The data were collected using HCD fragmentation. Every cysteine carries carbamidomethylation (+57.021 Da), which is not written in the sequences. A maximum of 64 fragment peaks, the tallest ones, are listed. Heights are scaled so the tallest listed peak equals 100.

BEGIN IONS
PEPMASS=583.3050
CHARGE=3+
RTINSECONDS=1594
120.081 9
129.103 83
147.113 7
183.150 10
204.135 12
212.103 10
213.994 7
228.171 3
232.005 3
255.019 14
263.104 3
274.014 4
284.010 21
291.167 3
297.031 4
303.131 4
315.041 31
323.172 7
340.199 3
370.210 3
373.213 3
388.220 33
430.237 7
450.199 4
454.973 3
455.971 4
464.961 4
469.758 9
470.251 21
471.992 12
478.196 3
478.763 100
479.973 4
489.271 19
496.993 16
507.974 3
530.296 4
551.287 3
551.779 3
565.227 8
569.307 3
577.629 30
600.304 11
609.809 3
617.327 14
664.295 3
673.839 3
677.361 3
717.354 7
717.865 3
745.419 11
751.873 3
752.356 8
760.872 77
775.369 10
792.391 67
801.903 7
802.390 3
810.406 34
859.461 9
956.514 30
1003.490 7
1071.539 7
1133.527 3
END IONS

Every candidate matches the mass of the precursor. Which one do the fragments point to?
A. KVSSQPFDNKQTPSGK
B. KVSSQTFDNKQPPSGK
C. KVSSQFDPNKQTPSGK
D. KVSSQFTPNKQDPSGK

C. Count of matched b and y ions: 18 for A, 11 for B, 23 for C and 13 for D.

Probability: 0.99
Peak annotations:
y9++	478.763
y1-H2O	129.103
y14++	760.872
b7	792.391
y15++	810.406
y4	388.220
precursor-NH3+++	577.629
y9	956.514
y9-NH3++	470.251
y5	489.271
y6	617.327
y2	204.135
y7	745.419
y6-NH3	600.304
b7-NH3	775.369
PN internal	212.103
y8	859.461
y9-H2O++	469.758
immonium F	120.081
y14-NH3++	752.356
y13++	717.354
b9	1003.490
y10	1071.539
y1	147.113
y8++	430.237
y15-NH3++	801.903
SSQF internal	450.199
SSQ internal	303.131
b5	530.296
y4-H2O	370.210
y12++	673.839
b2	228.171
y3	291.167
y7++	373.213
PNK internal	340.199
b6	677.361
FD internal	263.104
y11++	609.809
y14-H2O++	751.873
SQFD internal	478.196
PNKQT internal	569.307